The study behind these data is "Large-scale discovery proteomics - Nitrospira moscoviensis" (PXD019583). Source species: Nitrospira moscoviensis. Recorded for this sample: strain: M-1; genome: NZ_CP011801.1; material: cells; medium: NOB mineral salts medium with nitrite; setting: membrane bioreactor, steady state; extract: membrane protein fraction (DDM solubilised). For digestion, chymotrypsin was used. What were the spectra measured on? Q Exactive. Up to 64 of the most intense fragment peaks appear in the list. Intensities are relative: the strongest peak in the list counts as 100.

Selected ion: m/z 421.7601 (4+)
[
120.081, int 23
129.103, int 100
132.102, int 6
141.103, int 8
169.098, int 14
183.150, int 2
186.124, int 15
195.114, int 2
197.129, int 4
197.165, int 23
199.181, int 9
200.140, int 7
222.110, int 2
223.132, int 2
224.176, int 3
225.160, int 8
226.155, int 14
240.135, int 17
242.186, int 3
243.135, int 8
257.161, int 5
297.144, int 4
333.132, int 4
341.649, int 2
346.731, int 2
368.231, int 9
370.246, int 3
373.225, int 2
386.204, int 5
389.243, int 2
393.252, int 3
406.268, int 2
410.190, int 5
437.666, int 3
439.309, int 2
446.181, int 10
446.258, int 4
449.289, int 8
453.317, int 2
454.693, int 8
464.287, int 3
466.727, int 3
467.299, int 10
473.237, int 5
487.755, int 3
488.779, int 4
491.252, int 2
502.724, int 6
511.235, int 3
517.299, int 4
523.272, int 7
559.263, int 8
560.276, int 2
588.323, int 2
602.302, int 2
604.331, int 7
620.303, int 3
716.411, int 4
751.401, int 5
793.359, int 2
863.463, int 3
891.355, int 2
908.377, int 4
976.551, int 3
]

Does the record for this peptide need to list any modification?
Modifications to report: none.

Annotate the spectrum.
132.102 (y1), 389.243 (y3), 446.258 (y4), 517.299 (y5), 604.331 (y6), 751.401 (y7), 976.551 (y9), 488.779 (y9^2+), 242.186 (b2), 243.135 (y2-H2O), 224.176 (b2-H2O), 225.160 (b2-NH3), 393.252 (b4-NH3), 197.129 (b4-NH3^2+), 464.287 (b5-NH3), 120.081 (immonium F)

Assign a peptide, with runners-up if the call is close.
1) KIPAAKVPKFSAGKEL | confident